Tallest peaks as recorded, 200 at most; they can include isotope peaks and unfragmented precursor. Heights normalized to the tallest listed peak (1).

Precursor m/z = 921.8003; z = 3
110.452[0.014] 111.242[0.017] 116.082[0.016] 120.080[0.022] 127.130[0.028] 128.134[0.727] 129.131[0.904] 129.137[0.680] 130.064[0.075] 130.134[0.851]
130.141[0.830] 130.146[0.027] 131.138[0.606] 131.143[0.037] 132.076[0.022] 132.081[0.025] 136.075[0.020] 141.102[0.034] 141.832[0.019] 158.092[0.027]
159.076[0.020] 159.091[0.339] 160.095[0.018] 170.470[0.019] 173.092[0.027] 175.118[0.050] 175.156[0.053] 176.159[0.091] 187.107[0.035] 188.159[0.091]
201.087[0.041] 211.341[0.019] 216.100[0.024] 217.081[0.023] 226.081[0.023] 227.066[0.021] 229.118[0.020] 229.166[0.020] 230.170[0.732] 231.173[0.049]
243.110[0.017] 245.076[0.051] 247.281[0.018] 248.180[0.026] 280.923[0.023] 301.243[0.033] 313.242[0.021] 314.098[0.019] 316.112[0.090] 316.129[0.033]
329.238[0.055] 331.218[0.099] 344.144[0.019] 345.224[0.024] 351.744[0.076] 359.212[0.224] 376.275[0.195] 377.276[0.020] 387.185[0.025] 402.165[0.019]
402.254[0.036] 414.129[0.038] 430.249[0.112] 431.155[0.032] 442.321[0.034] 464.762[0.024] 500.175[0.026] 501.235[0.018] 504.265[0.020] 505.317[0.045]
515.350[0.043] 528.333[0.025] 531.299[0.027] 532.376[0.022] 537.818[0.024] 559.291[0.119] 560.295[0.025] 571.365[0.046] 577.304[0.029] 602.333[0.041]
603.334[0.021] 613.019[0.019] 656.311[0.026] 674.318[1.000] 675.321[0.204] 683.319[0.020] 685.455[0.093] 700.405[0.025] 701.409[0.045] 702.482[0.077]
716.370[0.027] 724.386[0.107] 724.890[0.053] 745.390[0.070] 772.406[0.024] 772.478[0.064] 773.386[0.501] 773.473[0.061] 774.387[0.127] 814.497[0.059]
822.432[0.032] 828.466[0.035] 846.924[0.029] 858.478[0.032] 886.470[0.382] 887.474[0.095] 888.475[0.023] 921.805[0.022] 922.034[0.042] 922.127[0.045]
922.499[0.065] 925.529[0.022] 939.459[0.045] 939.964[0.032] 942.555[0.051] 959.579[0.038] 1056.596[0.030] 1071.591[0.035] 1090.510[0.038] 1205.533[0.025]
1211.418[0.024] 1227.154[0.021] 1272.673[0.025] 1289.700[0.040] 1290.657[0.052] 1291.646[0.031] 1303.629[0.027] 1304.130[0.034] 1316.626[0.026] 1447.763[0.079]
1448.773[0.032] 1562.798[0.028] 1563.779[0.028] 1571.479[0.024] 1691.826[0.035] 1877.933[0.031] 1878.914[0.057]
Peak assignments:
376.28  y1
532.38  y2
702.48  y4
351.74  y4^2
959.58  y6
1289.70  y9
1447.76  y11
724.39  y11^2
1562.80  y12
1691.83  y13
939.46  y14^2
359.21  b1
430.25  b2
559.29  b3
674.32  b4
773.39  b5
886.47  b6
1316.63  b9
515.35  y2-NH3
685.46  y4-NH3
814.50  y5-NH3
942.56  y6-NH3
1056.60  y7-NH3
1272.67  y9-NH3
656.31  b4-H2O
331.22  a1
402.25  a2
531.30  a3
745.39  a5
858.48  a6
159.08  internal-SA
173.09  internal-AE-CO
201.09  internal-AE
217.08  internal-SE
227.07  internal-ED-H2O
243.11  internal-NQ
245.08  internal-ED
316.11  internal-AED
316.13  internal-WE
344.14  internal-EDV
431.16  internal-WED
159.09  imm(W)
230.17  whole tag
127.13  reporter ion
128.13  reporter ion
129.13  reporter ion
129.14  reporter ion
130.13  reporter ion
130.14  reporter ion
130.15  reporter ion
131.14  reporter ion
131.14  reporter ion
160.10  imm(W) M+1
231.17  whole tag M+1
377.28  y1 M+1
560.30  b3 M+1
675.32  b4 M+1
724.89  y11^2 M+1
774.39  b5 M+1
887.47  b6 M+1
888.48  b6 M+2
939.96  y14^2 M+1
1448.77  y11 M+1
Top hit: [TMT6plex]-EAEDVIWEDSASENQEGLRK[TMT6plex]
Conf.: near certain, 99%
Mods: a TMT 6/10/11-plex tag on the N-terminus and a TMT 6/10/11-plex tag on K20; Formula: C112[13C]8H189N29[15N]2O43; Calculated mass: 2762.3765 Da; Matched intensity: 81%; From protein: Ribonuclease H2 subunit A (RNASEH2A, O75792); Protein's organism: Homo sapiens; Precursor neutral mass: 2762.379 Da; Order taken from the database: S10-A11, S12-N14, Q15-E16, G17-L18
Probable second peptide in the scan: [TMT6plex]-VIEEQLEPAVEK[TMT6plex]/2 at m/z 921.53, with b2 442.32, y2 505.32, b3 571.37, b4 700.41, y5 772.48, b5 828.47

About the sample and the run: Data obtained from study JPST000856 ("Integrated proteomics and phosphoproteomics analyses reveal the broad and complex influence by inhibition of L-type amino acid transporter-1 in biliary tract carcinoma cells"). Sample species: Homo sapiens. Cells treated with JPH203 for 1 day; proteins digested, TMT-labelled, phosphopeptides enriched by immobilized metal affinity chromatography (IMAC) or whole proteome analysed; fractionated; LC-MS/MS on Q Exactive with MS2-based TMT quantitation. Recorded for this sample: strain: KKU-213; material: biliary tract cancer cells; extract: whole proteome. For digestion, trypsin was used. The instrument in this experiment was Q Exactive.